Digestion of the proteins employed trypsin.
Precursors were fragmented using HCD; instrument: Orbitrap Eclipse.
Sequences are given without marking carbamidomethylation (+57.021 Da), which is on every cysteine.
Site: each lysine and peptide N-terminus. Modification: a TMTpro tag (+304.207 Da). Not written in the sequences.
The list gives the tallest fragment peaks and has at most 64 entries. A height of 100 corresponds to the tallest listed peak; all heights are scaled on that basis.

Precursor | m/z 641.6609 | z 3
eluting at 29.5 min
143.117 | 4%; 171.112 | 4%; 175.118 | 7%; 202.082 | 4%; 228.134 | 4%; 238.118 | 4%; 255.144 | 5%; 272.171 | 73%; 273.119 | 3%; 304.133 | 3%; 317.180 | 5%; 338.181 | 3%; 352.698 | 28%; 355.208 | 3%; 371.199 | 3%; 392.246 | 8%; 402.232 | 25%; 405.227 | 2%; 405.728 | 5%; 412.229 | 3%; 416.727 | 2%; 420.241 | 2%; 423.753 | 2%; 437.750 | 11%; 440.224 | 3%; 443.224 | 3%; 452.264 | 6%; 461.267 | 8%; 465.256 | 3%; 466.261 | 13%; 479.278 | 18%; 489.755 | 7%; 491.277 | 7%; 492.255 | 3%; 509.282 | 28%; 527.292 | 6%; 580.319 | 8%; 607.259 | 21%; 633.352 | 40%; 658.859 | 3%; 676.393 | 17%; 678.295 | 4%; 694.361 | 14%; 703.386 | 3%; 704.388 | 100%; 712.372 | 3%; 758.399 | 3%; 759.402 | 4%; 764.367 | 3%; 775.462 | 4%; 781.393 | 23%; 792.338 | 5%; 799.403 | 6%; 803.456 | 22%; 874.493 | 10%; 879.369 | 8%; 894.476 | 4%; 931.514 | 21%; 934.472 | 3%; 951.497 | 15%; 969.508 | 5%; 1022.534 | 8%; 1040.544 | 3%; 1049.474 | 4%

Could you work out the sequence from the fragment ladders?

The precursor has m/z 641.6609 and charge 3+, which gives a neutral mass of 1921.961 Da.

Reading from the C-terminal end, the y series starts at water plus a proton (19.018):
y1 175.118: +156.100 = R
y2 272.171: +97.053 = P
y(n) 607.259: +335.088 = a gap, not read here
y(n) 678.295: +71.036 = A
y(n) 792.338: +114.043 = N
y(n) 879.369: +87.031 = S
y(n) 1049.474: +170.105 = tentatively A + V, or G + L/I, order unknown
What is left from the last y ion to MH+: 873.49 = a gap, not read here

b series | from N-terminus | start H+ (1.007):
b1 392.246: +391.239 = S with the terminal +304.21
b2 479.278: +87.032 = S
b4 633.352: +154.074 = tentatively G + P, order unknown
b5 704.388: +71.036 = A
b6 803.456: +99.068 = V
b7 874.493: +71.037 = A
b8 931.514: +57.021 = G

Between the cleavages of b 931.514 and y 879.369, by the precursor mass: 113.09 = L/I

That gives SS(154.074 Da)AVAGLSNA(335.088 Da)PR; these steps do not settle the rest. Read L as L or I.

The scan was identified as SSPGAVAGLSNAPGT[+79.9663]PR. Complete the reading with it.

Gap 154.074 -> PG (154.074)
Gap 335.088 -> PGT[+79.9663] (335.088)
The peptide's calculated mass is 1921.958 Da.

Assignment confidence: firm
Annotated peaks: internal-AV-CO = 143.117, internal-AV = 171.112, y1 = 175.118, internal-SN = 202.082, internal-GAV = 228.134, y2-NH3 = 255.144, y2 = 272.171, internal-SNA = 273.119, y5^2 = 304.133, y3-H3PO4 = 355.208, b1 = 392.246, y4-H3PO4 = 412.229, b2-H2O = 461.267, b2 = 479.278, y5-H3PO4 = 509.282, y6-H3PO4 = 580.319, y5 = 607.259, b4 = 633.352, a5 = 676.393, y6 = 678.295, y7-H3PO4 = 694.361, b5 = 704.388, a6 = 775.462, y8-H3PO4 = 781.393, y7 = 792.338, b6 = 803.456, b7 = 874.493, y8 = 879.369, y9-H3PO4 = 894.476, b8 = 931.514, y10-H3PO4 = 951.497, y11-H3PO4 = 1022.534, y10 = 1049.474